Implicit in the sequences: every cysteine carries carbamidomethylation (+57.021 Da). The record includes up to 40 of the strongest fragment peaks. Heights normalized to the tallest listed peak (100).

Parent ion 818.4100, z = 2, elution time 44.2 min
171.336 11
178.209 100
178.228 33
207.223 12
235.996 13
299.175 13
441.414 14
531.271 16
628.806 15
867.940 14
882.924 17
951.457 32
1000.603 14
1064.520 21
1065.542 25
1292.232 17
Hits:
* AQVCLISSSK[GG]SGER | 60%
* another sequence or form | 40%
Peak annotations:
  951.457 y8
  1064.520 y9
  299.175 b3

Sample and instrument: Material from Homo sapiens was analysed. Digestion enzyme: trypsin. The fragmentation method was HCD, and the measurements were made on Orbitrap Fusion Lumos.